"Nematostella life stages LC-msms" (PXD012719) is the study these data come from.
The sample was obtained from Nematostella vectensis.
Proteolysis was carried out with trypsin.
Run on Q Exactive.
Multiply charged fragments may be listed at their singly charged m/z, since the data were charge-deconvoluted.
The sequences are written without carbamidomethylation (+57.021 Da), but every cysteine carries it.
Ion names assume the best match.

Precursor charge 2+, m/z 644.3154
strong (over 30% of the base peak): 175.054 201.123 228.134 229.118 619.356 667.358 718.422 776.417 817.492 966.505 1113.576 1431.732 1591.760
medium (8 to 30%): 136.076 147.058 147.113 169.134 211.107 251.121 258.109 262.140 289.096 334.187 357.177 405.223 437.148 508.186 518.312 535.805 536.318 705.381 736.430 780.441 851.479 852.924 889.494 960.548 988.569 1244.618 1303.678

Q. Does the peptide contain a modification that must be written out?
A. Yes; carbamylation on the N-terminus.

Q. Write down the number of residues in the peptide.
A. 10 residues.

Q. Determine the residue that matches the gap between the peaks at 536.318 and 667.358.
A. The gap is 131.040, which matches methionine (M), residue mass 131.040.

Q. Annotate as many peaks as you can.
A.
| m/z | ion |
|---|---|
| 147.113 | y1 +K |
| 536.318 | y4 +NFK |
| 667.358 | y5 +M |
| 334.187 | y5^2 |
| 780.441 | y6 +I |
| 851.479 | y7 +A |
| 966.505 | y8 +D |
| 1113.576 | y9 +F |
| 175.054 | b1 +(carb)-M |
| 437.148 | b3 +FD |
| 508.186 | b4 +A |
| 147.058 | a1 |

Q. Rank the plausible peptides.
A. (carb)-MFDAIMNFKK, 90%

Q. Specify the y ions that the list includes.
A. y1, y4, y5, y6, y7, y8 and y9.

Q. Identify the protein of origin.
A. Tr-type G domain-containing protein (NEMVEDRAFT_v1g162182, A7RSB9), residues 272 to 281.